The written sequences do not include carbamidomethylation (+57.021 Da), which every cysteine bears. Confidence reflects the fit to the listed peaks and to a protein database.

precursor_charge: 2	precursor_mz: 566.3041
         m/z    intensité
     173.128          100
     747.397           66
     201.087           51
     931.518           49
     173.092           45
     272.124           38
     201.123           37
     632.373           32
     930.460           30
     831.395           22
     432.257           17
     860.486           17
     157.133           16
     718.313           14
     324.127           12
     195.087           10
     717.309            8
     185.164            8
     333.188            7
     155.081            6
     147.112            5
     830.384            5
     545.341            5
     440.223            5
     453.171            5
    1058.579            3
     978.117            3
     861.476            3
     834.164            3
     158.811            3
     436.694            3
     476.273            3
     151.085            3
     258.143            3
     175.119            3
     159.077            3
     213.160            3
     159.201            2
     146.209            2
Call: AEAIDSIVGTR
Conf.: high
Mods: none
Calculated mass: 1130.5932 Da
From protein: Pre-mRNA-splicing factor CWC25 homolog (mog-3, G5EBT5)
Residues: 45-55
Organism: Caenorhabditis elegans
Observed mass: 1130.594 Da
Explained peaks: 175.119 y1 | 333.188 y3 | 432.257 y4 | 545.341 y5 | 632.373 y6 | 747.397 y7 | 860.486 y8 | 931.518 y9 | 201.087 b2 | 272.124 b3 | 173.092 a2 | 159.077 GT internal | 173.128 SI-CO internal | 185.164 IV-CO internal | 201.123 SI internal | 213.160 IV internal | 258.143 VGT internal

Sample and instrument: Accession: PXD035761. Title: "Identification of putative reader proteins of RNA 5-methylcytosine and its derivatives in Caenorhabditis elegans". Biological source: Caenorhabditis elegans. Sample details: material: whole worm lysate, RNA bait pulldown; time: gravid adult; medium: NGM plates with E. coli HB101. Proteolysis was carried out with trypsin. Acquisition was done on Q Exactive. The peak lists were processed by MaxQuant, which moves fragments of known charge to their 1+ m/z.